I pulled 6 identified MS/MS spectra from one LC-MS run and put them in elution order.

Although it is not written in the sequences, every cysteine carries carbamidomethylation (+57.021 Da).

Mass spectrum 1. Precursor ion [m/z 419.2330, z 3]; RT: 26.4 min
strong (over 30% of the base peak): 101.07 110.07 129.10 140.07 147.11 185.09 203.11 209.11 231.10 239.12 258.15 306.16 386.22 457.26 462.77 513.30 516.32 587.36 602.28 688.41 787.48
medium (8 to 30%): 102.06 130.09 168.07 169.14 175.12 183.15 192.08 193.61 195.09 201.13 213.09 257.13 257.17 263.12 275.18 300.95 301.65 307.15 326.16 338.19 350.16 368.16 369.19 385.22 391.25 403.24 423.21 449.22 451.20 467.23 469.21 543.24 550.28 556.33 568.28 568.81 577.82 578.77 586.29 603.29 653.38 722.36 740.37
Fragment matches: 147.11 y1; 275.18 y2; 403.24 y3; 516.32 y4; 587.36 y5; 688.41 y6; 787.48 y7; 462.77 y8²⁺; 513.30 y9²⁺; 577.82 y10²⁺; 231.10 b2; 469.21 b4; 568.28 b5; 740.37 b7; 129.10 y1-H2O; 130.09 y1-NH3; 257.17 y2-H2O; 258.15 y2-NH3; 385.22 y3-H2O; 568.81 y10-H2O²⁺; 213.09 b2-H2O; 451.20 b4-H2O; 550.28 b5-H2O; 326.16 b6-H2O²⁺; 722.36 b7-H2O; 203.11 a2; 201.13 internal-VT; 239.12 internal-TH; 257.13 internal-QQ; 338.19 internal-THV; 368.16 internal-ETH; 467.23 internal-ETHV; 101.07 Q immonium; 102.06 E immonium; 110.07 H immonium
Peptide: TETHVTALQQK (near certain)
Calculated monoisotopic mass: 1254.6568 Da | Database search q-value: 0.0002
Probably mixed in: RPGSM(ox)GPVAPNR (3+, m/z 418.89): 175.12 y1; 457.26 y4; 556.33 y5; 602.28 b6; 653.38 y6

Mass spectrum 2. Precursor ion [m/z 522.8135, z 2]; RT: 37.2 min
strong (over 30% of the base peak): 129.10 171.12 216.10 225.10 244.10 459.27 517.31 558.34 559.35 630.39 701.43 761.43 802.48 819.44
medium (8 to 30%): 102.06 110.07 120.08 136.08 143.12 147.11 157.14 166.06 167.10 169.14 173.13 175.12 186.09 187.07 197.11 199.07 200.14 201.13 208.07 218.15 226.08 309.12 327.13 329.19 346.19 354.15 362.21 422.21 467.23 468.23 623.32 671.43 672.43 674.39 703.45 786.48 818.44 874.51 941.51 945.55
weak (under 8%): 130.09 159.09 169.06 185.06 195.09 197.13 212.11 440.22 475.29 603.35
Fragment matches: 147.11 y1; 362.21 y3; 603.35 y5; 674.39 y6; 761.43 y7; 874.51 y8; 945.55 y9; 171.12 b2; 129.10 y1-H2O; 130.09 y1-NH3; 329.19 y6-NH3²⁺; 143.12 a2
Peptide: VAISAQLNTK (near certain)
Calculated monoisotopic mass: 1043.5975 Da | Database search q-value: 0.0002
Probably mixed in: NETALGLEAK (2+, m/z 523.29): 218.15 y2; 244.10 b2; 517.31 y5; 630.39 y6; 701.43 y7; 802.48 y8

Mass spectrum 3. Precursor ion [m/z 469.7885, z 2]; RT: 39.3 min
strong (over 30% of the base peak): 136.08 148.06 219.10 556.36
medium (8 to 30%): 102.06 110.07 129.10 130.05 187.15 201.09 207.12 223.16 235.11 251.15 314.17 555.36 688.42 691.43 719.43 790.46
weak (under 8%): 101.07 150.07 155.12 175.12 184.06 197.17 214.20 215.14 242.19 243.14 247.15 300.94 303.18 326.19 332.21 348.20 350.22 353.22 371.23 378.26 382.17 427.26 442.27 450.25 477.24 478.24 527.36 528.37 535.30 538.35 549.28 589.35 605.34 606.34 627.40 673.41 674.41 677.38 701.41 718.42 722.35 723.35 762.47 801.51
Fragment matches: 175.12 y1; 589.35 y5; 688.42 y6; 801.51 y7; 251.15 b2; 350.22 b3; 326.19 y3-NH3; 332.21 b3-H2O; 223.16 a2; 110.07 H immonium
Peptide: HLVFVPAR (very likely)
Calculated monoisotopic mass: 937.5498 Da | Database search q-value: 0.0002
Probably mixed in: KLEAIYAE (2+, m/z 468.76): 148.06 y1; 219.10 y2; 242.19 b2; 371.23 b3; 382.17 y3; 442.27 b4; 555.36 b5; 718.42 b6

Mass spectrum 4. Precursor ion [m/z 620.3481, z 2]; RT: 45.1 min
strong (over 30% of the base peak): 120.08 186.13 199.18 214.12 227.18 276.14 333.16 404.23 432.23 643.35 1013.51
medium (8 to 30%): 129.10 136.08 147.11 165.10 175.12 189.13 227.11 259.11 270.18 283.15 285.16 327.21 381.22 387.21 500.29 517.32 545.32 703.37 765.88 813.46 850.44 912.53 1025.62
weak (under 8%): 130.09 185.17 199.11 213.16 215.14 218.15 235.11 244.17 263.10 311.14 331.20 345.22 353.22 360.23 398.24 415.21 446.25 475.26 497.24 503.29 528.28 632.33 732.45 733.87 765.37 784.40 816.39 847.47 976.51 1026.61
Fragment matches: 147.11 y1; 244.17 y2; 331.20 y3; 503.29 y5; 632.33 y6; 703.37 y7; 850.44 y8; 1013.51 y9; 227.18 b2; 129.10 y1-H2O; 130.09 y1-NH3; 199.18 a2; 120.08 F immonium; 136.08 Y immonium
Peptide: IIYFAETASPK (very likely)
Calculated monoisotopic mass: 1238.6547 Da | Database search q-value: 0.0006

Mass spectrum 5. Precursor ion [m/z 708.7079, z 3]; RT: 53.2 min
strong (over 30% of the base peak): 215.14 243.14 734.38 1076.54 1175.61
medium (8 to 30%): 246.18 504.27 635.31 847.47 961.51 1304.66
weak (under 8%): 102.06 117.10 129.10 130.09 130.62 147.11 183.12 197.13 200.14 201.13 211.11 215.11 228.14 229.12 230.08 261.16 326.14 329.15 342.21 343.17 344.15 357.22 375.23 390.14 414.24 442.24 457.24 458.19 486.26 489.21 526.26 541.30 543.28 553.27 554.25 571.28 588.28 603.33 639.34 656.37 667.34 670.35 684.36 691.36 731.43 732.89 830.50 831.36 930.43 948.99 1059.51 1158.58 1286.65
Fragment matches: 603.33 y5; 731.43 y6; 830.50 y7; 732.89 y13²⁺; 948.99 y17²⁺; 228.14 b2; 211.11 b2-NH3; 200.14 a2; 102.06 E immonium
Peptide: VQGFEVGADDYIVKPFSPR (very likely)
Calculated monoisotopic mass: 2123.0688 Da | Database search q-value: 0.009
Probably mixed in: IEVDNIVMEEVK (2+, m/z 709.37): 147.11 y1; 243.14 b2; 246.18 y2; 342.21 b3; 375.23 y3; 457.24 b4; 504.27 y4; 571.28 b5; 635.31 y5; 684.36 b6; 734.38 y6; 847.47 y7; 961.51 y8; 1076.54 y9; 1175.61 y10; 1304.66 y11

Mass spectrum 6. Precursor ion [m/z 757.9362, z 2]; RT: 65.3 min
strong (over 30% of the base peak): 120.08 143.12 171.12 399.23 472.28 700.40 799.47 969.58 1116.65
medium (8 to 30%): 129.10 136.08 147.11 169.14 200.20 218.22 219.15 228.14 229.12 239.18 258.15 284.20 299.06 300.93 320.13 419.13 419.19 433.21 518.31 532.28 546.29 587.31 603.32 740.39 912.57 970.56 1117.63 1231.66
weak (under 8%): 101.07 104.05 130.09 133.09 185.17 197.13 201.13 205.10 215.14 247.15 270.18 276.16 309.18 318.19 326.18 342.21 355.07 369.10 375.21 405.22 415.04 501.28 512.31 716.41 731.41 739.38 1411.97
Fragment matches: 147.11 y1; 276.16 y2; 472.28 y4; 587.31 y5; 700.40 y6; 799.47 y7; 912.57 y8; 969.58 y9; 1116.65 y10; 1231.66 y11; 171.12 b2; 284.20 b3; 399.23 b4; 546.29 b5; 603.32 b6; 716.41 b7; 129.10 y1-H2O; 130.09 y1-NH3; 258.15 y2-H2O; 143.12 a2; 518.31 a5; 169.14 internal-PV-CO; 197.13 internal-PV; 201.13 internal-LD-CO; 205.10 internal-FG; 229.12 internal-LD; 270.18 internal-GLV; 318.19 internal-FGL; 320.13 internal-DFG; 326.18 internal-IDP; 342.21 internal-LLD; 433.21 internal-LDFG; 120.08 F immonium
Peptide: GLLDFGLVIDPVEK (near certain)
Calculated monoisotopic mass: 1513.8392 Da | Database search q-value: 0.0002

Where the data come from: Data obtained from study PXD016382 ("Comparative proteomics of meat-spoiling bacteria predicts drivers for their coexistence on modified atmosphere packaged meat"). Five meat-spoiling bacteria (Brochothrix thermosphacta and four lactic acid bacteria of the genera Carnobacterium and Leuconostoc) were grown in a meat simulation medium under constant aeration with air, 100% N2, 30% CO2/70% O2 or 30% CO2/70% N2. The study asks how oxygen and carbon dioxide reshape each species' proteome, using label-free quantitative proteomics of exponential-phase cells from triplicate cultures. Digestion of the proteins employed trypsin. For these measurements the instrument was Q Exactive HF-X and fragmentation was done by HCD.